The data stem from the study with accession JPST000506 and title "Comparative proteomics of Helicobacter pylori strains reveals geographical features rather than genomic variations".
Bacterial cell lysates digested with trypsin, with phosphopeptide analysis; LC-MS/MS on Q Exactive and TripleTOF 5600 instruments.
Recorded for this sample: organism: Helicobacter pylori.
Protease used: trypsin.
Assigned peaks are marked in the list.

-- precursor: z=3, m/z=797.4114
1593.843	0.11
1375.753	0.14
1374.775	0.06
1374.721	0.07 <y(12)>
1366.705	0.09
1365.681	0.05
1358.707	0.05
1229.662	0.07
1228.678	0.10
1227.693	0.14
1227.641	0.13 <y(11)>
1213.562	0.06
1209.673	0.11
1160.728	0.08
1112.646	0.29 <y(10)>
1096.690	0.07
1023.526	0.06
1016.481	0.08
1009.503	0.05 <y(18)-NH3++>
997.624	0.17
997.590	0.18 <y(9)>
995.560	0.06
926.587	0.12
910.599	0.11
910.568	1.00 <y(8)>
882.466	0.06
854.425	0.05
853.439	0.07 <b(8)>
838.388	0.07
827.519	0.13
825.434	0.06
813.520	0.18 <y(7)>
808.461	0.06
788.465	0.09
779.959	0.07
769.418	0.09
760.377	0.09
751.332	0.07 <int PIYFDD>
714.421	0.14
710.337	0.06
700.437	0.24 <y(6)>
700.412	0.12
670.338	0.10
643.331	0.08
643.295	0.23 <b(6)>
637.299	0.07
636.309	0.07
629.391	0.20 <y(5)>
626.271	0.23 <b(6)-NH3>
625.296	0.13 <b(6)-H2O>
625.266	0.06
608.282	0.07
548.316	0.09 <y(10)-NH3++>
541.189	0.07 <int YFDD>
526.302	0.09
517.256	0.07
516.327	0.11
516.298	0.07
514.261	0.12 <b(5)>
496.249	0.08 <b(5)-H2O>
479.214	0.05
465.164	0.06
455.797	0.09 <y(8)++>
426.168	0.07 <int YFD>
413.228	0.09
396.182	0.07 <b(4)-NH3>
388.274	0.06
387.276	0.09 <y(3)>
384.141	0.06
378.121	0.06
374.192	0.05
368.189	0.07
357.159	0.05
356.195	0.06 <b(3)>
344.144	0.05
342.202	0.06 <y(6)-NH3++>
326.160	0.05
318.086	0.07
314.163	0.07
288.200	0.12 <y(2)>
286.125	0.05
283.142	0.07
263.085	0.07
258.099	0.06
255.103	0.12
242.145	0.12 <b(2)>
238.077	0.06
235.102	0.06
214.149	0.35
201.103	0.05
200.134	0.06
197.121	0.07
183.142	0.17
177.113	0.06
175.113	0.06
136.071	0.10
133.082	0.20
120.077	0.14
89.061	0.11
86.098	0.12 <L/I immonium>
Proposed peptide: [Carbamidomethyl]-ALNGTEPIYFDDSPLALEVIR
Posterior probability: 70%
Neutral mass: 2389.212 Da